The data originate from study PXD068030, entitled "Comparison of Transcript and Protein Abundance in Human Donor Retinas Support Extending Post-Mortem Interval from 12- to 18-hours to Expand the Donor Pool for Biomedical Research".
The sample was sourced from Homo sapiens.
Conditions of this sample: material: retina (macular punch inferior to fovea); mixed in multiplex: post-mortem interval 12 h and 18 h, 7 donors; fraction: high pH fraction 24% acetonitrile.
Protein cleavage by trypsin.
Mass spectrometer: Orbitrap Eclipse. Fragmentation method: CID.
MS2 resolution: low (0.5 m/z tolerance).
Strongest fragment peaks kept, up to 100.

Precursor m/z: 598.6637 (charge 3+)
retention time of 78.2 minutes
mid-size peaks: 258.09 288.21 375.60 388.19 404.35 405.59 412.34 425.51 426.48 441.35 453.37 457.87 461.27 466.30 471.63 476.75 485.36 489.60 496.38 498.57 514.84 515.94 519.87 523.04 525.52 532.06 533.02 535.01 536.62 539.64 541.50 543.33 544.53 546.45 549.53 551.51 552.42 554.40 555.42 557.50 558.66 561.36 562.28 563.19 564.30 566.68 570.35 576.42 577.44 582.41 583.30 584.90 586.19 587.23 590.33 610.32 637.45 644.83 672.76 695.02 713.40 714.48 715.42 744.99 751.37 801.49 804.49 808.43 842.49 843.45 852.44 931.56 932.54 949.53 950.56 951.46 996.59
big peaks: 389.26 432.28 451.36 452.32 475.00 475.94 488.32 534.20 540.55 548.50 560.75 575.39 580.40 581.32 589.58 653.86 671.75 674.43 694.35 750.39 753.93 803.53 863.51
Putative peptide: [TMTpro]-GC[Carbamidomethyl]DLLQEVSVTIR (90%)
Formula: C70[13C]7H133N19[15N]2O25S; Theoretical neutral mass: 1792.9678 Da; Precursor mass error: +0.8 ppm; Matched intensity: 32%; Bonds covered: 8 of 12; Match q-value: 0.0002; Protein: Dual E2 ubiquitin-conjugating enzyme/E3 ubiquitin-protein ligase BIRC6 (BIRC6, Q9NR09); Protein positions: 1292-1304; Taxon: Homo sapiens
Marked peaks: 560.75 [b7++]; 694.35 [b10-H2O++]; 575.39 [y5+]; 750.39 [b4+]; 653.86 [b9++]; 389.26 [y3+]; 863.51 [b5+]; 803.53 [y7+]; 674.43 [y6+]; 488.32 [y4+]; 753.93 [b11++]; 610.32 [b8++]; 466.30 [y8++]; 801.49 [b12-H2O++]; 576.42 [y5+ iso1]; 496.38 [b6++]; 931.56 [y8+]; 804.49 [y7+ iso1]; 288.21 [y2+]; 751.37 [b4+ iso1]; 523.04 [y9++]; 932.54 [y8+ iso1]